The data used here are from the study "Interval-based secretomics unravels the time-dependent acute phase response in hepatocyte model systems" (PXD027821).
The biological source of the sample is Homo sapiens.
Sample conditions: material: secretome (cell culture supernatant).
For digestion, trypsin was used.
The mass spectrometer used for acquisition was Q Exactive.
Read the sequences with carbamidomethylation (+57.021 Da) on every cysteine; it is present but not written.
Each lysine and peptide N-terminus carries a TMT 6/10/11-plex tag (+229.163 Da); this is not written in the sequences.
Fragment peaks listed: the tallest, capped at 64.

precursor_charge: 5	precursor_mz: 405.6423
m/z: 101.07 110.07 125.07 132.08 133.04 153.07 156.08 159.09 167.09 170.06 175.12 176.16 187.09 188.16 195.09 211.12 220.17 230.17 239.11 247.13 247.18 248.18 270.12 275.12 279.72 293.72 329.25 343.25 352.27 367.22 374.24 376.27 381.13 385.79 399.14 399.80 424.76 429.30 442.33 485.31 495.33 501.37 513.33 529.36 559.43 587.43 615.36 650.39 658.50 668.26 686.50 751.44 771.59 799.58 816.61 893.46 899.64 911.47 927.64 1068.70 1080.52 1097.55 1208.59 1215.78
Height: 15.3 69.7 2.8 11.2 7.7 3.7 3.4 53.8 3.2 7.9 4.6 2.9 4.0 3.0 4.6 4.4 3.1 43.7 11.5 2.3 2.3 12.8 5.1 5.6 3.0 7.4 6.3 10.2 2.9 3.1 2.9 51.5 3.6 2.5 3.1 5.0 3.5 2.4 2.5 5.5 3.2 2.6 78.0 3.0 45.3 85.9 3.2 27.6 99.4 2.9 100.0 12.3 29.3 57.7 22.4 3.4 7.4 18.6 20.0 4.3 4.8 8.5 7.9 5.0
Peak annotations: 376.27 y1; 513.33 y2; 650.39 y3; 751.44 y4; 911.47 y5; 1097.55 y6; 587.43 b1; 686.50 b2; 799.58 b3; 927.64 b4; 495.33 y2-H2O; 367.22 y4-H2O 2+; 893.46 y5-H2O; 1080.52 y6-NH3; 1208.59 y7-NH3; 559.43 a1; 658.50 a2; 771.59 a3; 899.64 a4; 211.12 int(TH-CO); 239.11 int(TH); 247.13 int(HH-CO); 275.12 int(HH); 381.13 int(CTH-H2O); 399.14 int(CTH); 101.07 imm(Q); 110.07 imm(H); 133.04 imm(C(cam)); 159.09 imm(W); 230.17 cleaved tag
Assignment: KVIQWCTHHK
Confidence: 99%
Alternative assignments: n/a
PTMs: only the fixed ones
Calculated mass: 2023.1758 Da
Precursor error: -0.3 ppm
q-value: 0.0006
Protein match: S-phase kinase-associated protein 1 (SKP1, P63208)
Residues: 57-66
Order taken from the database: none